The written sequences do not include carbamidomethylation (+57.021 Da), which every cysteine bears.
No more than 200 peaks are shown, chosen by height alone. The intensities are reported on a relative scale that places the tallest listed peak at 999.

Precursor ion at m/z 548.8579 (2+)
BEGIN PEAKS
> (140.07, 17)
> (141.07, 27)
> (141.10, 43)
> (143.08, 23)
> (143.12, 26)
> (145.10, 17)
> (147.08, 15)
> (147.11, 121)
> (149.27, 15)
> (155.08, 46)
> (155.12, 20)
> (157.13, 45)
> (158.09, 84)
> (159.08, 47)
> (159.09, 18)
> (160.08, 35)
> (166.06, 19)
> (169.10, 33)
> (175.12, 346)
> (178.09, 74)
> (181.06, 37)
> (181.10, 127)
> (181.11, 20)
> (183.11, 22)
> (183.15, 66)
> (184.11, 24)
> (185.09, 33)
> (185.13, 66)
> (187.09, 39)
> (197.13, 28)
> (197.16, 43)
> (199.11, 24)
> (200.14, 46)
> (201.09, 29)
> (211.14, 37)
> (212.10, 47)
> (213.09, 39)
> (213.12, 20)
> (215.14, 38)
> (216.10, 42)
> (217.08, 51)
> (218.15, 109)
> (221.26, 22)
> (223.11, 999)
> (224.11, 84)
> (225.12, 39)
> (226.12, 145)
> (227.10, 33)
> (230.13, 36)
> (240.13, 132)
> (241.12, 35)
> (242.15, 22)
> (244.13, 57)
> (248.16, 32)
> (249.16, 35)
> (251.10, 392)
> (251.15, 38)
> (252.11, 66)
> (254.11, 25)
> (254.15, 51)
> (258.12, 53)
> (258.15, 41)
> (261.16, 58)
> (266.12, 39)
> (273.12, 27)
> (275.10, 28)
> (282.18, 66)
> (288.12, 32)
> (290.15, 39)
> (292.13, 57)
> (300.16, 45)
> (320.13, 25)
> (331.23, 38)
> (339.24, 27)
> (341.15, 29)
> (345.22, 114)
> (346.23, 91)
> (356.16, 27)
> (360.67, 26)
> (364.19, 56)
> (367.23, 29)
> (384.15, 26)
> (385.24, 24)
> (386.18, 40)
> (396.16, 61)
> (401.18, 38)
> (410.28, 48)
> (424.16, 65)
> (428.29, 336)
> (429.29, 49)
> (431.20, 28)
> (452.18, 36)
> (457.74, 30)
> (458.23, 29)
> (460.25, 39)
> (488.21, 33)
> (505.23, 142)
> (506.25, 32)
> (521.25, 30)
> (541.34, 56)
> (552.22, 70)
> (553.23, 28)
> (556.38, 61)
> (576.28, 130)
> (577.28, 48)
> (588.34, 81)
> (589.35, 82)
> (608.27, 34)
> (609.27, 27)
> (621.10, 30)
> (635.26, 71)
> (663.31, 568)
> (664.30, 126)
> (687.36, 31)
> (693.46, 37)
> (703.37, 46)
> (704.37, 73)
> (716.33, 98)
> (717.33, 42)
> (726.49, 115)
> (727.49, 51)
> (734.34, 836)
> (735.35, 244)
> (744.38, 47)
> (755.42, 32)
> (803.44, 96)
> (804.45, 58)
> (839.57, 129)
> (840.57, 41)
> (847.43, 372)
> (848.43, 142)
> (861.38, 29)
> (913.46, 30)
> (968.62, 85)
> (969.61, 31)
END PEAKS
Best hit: KELGIKPLAK
Reliability: probable
Other possibilities: nothing close
Error: -0.3 ppm | Matched intensity: 15% | Cleavages seen: 8 of 9 | Protein match: acetyl-CoA C-acetyltransferase (MMYC01_206671, A0A175VQU5) | Position in protein: 271-280 | Residues the ladder does not order: G4-I5
Assigned peaks: [(147.11, "y(1)"), (200.14, "y(2)-H2O"), (218.15, "y(2)"), (240.13, "b(2)-H2O"), (241.12, "b(2)-NH3"), (258.15, "b(2)"), (331.23, "y(3)"), (410.28, "y(4)-H2O"), (428.29, "y(4)"), (429.29, "y(4) iso1"), (541.34, "b(5)"), (556.38, "y(5)"), (726.49, "y(7)"), (727.49, "y(7) iso1"), (839.57, "y(8)"), (840.57, "y(8) iso1"), (968.62, "y(9)"), (969.61, "y(9) iso1")]

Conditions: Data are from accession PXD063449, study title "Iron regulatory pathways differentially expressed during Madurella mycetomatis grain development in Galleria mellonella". Species of origin: Madurella mycetomatis. Sample details: strain: MM55; material: mycelia; treatment: iron limitation; time: 7 days; medium: iron-deplete yeast nitrogen base with glucose and glutamine, pH 6.5; extract: SDS lysate, FASP tryptic digest. The peptides result from digestion with trypsin. Fragmentation by HCD; spectra measured on Q Exactive.